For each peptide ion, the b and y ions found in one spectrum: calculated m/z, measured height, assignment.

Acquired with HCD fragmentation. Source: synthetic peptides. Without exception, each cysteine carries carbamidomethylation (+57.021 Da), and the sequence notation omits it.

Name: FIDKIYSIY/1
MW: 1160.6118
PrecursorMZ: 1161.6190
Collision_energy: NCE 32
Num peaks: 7
261.160 26 b2
376.187 33 b3
504.282 45 b4
617.366 100 b5
780.429 32 b6
867.461 22 b7
980.545 20 b8

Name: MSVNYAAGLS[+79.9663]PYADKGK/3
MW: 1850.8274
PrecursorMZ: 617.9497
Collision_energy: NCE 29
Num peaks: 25
147.113 39 y1
204.134 34 y2
219.080 100 b2
318.148 19 b3
332.229 44 y3
389.708 64 y7²⁺
432.191 21 b4
447.256 21 y4
473.208 10 y8²⁺
518.293 34 y5
558.260 15 y10²⁺
593.779 38 y11²⁺
595.254 16 b5
629.297 54 y12²⁺
681.357 23 y6
710.829 55 y13²⁺
767.851 70 y14²⁺
778.409 96 y7
794.350 12 b8
817.385 52 y15²⁺
860.901 69 y16²⁺
945.408 26 y8
1115.513 32 y10
1186.550 30 y11
1257.588 25 y12

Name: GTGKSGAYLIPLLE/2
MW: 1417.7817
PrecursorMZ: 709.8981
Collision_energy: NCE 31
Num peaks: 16
148.060 6 y1
261.145 45 y2
374.229 3 y3
418.219 6 b9²⁺
431.225 3 b5
471.281 100 y4
474.761 7 b10²⁺
523.287 11 b11²⁺
559.283 6 b7
579.830 3 b12²⁺
584.365 6 y5
722.347 11 b8
835.431 34 b9
948.515 89 b10
1045.568 4 b11
1158.652 15 b12

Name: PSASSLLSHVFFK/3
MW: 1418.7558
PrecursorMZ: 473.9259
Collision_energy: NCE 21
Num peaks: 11
185.092 22 b2
382.708 11 y6²⁺
441.250 11 y3
490.264 11 b10²⁺
540.318 11 y4
543.277 11 b6
582.824 22 y10²⁺
618.343 56 y11²⁺
661.859 100 y12²⁺
764.409 22 y6
877.493 11 y7

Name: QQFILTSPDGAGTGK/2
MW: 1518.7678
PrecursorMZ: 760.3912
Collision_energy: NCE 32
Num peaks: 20
147.113 8 y1
204.134 12 y2
257.124 43 b2
305.182 8 y3
351.674 1 y8²⁺
362.203 22 y4
404.193 31 b3
433.241 7 y5
490.262 45 y6
517.277 9 b4
605.289 6 y7
630.361 2 b5
696.362 5 y14²⁺
702.342 84 y8
789.374 69 y9
890.421 100 y10
1003.505 92 y11
1116.589 33 y12
1263.658 40 y13
1373.670 1 b14

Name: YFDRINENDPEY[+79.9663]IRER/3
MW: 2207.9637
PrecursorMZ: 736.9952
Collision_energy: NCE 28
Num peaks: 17
175.119 3 y1
230.635 2 y3²⁺
287.177 3 y4²⁺
408.692 4 y5²⁺
521.740 100 y7²⁺
579.253 2 y8²⁺
584.257 3 b9²⁺
636.274 3 y9²⁺
695.351 2 b5
757.817 2 y11²⁺
809.394 2 b6
816.376 3 y5
938.437 4 b7
945.419 2 y6
1017.933 2 b15²⁺
1042.472 7 y7
1167.506 43 b9

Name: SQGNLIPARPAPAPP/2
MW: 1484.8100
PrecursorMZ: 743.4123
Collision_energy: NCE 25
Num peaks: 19
116.071 1 y1
213.123 34 y2
216.098 4 b2
273.119 2 b3
381.213 5 y4
387.162 3 b4
500.246 14 b5
549.303 3 y6
613.330 19 b6
637.354 3 b13²⁺
685.881 4 b14²⁺
776.441 2 y8
873.494 100 y9
937.521 3 b9
986.578 18 y10
1099.662 4 y11
1105.611 4 b11
1270.727 5 y13
1273.701 19 b13

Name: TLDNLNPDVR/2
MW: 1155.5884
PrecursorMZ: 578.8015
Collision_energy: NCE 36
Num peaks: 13
175.119 14 y1
215.139 18 b2
274.187 100 y2
330.166 7 b3
389.214 3 y3
444.209 3 b4
486.267 27 y4
557.293 3 b5
600.310 30 y5
713.394 13 y6
827.437 24 y7
942.464 52 y8
1055.548 1 y9

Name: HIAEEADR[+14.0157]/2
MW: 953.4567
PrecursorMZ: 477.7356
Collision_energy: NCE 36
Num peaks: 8
189.135 43 y1
251.150 22 b2
375.199 11 y3
451.230 2 b4
504.241 11 y4
633.284 13 y5
704.321 100 y6
817.405 46 y7

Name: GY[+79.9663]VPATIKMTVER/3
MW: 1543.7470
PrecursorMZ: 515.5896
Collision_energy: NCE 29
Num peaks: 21
175.119 5 y1
301.058 66 b2
304.162 1 y2
382.210 4 y6²⁺
400.127 16 b3
403.230 2 y3
438.752 2 y7²⁺
489.276 7 y8²⁺
504.278 9 y4
524.795 9 y9²⁺
568.217 2 b5
573.321 100 y10²⁺
622.855 23 y11²⁺
635.318 20 y5
669.264 3 b6
744.370 2 y12²⁺
763.413 14 y6
782.348 1 b7
876.497 4 y7
977.545 5 y8
1048.582 3 y9

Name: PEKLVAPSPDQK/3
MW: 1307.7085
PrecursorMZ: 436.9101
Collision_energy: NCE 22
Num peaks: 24
147.113 3 y1
227.103 5 b2
244.129 7 y4²⁺
275.171 30 y2
284.179 5 b5²⁺
319.697 27 b6²⁺
336.172 100 y6²⁺
355.198 8 b3
368.224 9 b7²⁺
371.690 13 y7²⁺
390.198 1 y3
411.740 18 b8²⁺
468.282 5 b4
487.251 38 y4
517.779 42 b10²⁺
541.814 6 y10²⁺
567.350 12 b5
574.283 17 y5
581.809 2 b11²⁺
606.335 5 y11²⁺
638.387 37 b6
671.336 56 y6
742.373 5 y7
822.472 3 b8

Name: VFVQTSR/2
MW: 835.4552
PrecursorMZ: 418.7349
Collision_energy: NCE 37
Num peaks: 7
175.119 22 y1
247.144 30 b2
262.151 7 y2
363.199 23 y3
491.257 53 y4
590.326 100 y5
737.394 39 y6

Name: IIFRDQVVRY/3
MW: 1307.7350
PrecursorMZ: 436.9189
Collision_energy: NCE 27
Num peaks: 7
227.175 3 b2
437.251 3 y3
468.257 2 y7²⁺
541.791 100 y8²⁺
598.333 57 y9²⁺
664.378 1 y5
779.405 1 y6